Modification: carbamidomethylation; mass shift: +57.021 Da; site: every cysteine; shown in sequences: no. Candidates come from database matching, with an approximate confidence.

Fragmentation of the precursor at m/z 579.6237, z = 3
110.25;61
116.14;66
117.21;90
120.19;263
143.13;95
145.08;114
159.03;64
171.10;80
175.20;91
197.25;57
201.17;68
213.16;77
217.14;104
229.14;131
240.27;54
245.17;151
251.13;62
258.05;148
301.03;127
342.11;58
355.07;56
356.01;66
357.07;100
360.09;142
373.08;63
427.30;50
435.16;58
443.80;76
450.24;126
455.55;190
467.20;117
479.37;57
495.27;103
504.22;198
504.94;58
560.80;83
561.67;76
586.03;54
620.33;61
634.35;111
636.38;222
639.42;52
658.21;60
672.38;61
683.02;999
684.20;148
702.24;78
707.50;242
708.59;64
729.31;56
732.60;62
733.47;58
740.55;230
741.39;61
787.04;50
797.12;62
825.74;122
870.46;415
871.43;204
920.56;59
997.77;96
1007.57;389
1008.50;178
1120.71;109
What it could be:
- SGIDPFLHYAWFGAR (confidence 50%)
- SGLDPFLHYAWFGAR (confidence 50%)
Labelled peaks for the first candidate: [(175.20, "y1"), (450.24, "y4"), (636.38, "y5"), (707.50, "y6"), (870.46, "y7"), (1007.57, "y8"), (504.22, "y8^2"), (1120.71, "y9"), (560.80, "y9^2"), (634.35, "y10^2"), (683.02, "y11^2"), (740.55, "y12^2"), (797.12, "y13^2"), (825.74, "y14^2"), (145.08, "b2"), (258.05, "b3"), (373.08, "b4"), (229.14, "y2-17"), (240.27, "b3-18"), (110.25, "Imm-H"), (120.19, "Imm-F"), (159.03, "Imm-W"), (708.59, "y6 M+1"), (871.43, "y7 M+1"), (1008.50, "y8 M+1")]

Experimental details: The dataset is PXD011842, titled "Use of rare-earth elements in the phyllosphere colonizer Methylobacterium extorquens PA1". Sampled organism(s): Methylorubrum extorquens PA1. The sample: strain: PA1; material: bacterial cells. Peptides were generated by digestion with trypsin. Acquired on Orbitrap Fusion with HCD. The fragment scans are low resolution (about ±0.5 m/z).